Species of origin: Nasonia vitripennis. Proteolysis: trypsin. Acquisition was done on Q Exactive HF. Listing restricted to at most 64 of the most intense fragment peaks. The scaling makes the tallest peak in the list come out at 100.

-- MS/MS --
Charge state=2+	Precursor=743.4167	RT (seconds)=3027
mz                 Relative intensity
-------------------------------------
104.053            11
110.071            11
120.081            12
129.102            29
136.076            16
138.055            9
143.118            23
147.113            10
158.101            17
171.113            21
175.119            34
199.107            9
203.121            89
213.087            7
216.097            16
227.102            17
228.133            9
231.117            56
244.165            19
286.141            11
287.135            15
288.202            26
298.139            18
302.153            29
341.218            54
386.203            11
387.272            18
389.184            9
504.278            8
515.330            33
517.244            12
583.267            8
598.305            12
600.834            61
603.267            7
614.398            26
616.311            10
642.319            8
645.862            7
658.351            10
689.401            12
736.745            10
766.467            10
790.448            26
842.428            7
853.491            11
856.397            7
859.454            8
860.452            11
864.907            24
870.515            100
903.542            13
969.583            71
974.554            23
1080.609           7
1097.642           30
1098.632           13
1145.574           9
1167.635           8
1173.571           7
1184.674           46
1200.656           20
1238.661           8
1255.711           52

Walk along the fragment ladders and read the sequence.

Precursor m/z = 743.4167, charge = 2+, neutral mass = 1484.819 Da.

The y ladder begins at 19.018 (water plus a proton) and is read from the C-terminus:
y1 175.119: +156.101 = R
y2 288.202: +113.083 = L/I
y3 387.272: +99.070 = V
y4 515.330: +128.058 = Q
y5 614.398: +99.068 = V
y7 870.515: +256.117 = a mass that would fit Q + Q
y8 969.583: +99.068 = V
y9 1097.642: +128.059 = Q
y10 1184.674: +87.032 = S
y11 1255.711: +71.037 = A
The whole peptide (MH+) lies 230.12 above the last y ion, matching maybe M + V; order not shown

From the N-terminus, the b series, with one proton (1.007) as its origin:
b2 231.117: +230.110 = maybe E + T, or M + V; order not shown
b3 302.153: +71.036 = A
b4 389.184: +87.031 = S
b5 517.244: +128.060 = Q
b6 616.311: +99.067 = V

These steps get as far as {230.110}ASQV{256.117}VQVLR, leaving the gaps open. L is written for L/I.

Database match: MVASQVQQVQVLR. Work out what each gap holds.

MV weighs 230.109, for the gap of 230.110.
QQ weighs 256.117, for the gap of 256.117.
Its calculated mass is 1484.813 Da, and the precursor gives 1484.819.

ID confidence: 99%
Marked peaks:
104.053 → Imm-M
175.119 → y1+
203.121 → a2+
216.097 → internal SQ
228.133 → internal QV
231.117 → b2+
287.135 → internal ASQ
288.202 → y2+
302.153 → b3+
386.203 → internal VASQ
387.272 → y3+
389.184 → b4+
515.330 → y4+
517.244 → b5+
598.305 → b6-H2O+
614.398 → y5+
616.311 → b6+
853.491 → y7-NH3+
870.515 → y7+
969.583 → y8+
1080.609 → y9-NH3+
1097.642 → y9+
1184.674 → y10+
1255.711 → y11+
Apparently also in the isolation window: GLDPEALTGKYPPK/2 at m/z 743.40, with y1+ 147.113, b2+ 171.113, y2+ 244.165, b3+ 286.141, y3+ 341.218, y4+ 504.278, y6+ 689.401, y7+ 790.448, y11+ 1200.656